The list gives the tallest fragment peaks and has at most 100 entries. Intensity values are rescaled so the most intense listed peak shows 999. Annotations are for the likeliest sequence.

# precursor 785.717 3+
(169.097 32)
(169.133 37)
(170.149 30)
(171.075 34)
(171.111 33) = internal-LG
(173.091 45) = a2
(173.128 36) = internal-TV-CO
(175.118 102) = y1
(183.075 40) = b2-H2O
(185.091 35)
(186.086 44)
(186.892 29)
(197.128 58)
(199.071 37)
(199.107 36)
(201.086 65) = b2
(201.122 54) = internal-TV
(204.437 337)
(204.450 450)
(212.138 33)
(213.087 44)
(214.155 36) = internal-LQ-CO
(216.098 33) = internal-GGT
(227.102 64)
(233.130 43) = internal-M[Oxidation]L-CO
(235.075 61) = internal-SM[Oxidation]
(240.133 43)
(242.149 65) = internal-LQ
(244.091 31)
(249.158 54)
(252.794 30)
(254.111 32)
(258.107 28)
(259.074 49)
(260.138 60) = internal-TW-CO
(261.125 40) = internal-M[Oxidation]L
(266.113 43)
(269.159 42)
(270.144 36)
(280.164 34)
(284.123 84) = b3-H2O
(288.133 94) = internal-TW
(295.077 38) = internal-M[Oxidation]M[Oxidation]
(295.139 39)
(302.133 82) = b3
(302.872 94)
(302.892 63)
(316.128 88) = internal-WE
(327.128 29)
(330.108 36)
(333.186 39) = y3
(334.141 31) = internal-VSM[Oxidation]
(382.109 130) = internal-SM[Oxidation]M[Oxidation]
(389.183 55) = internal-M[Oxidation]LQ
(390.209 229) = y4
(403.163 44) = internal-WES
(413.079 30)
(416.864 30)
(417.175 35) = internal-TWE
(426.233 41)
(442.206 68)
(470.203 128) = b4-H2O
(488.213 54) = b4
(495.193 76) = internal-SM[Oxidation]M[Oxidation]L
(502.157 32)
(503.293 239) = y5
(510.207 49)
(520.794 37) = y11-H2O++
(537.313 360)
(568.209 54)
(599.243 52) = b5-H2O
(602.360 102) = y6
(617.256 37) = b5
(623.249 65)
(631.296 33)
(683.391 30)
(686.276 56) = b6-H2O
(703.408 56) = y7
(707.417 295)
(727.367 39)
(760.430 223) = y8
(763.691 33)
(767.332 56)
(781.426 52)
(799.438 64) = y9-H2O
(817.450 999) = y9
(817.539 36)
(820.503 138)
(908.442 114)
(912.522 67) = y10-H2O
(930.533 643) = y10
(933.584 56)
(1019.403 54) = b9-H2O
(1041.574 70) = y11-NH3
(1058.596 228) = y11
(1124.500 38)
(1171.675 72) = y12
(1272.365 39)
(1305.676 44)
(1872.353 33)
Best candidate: EATWESVSM[Oxidation]M[Oxidation]LQLGGTVIGSAR
ID confidence: 0.99
Other possibilities: n/a
Chemical formula: C99H163N27O35S2
Theoretical neutral mass: 2354.1246 Da
Intensity explained: 57%
Cleavages seen: 15 of 21
Protein: ATP-dependent 6-phosphofructokinase, muscle type (Pfkm, P47857)
Taxon: Mus musculus
Precursor neutral mass: 2354.129 Da

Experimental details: Origin (species): Mus musculus. Experimental condition: genotype: wild type; treatment: anti-MCCA antibody pull-down. Proteolysis: trypsin. The measurements used Q Exactive as the mass spectrometer and HCD for fragmentation.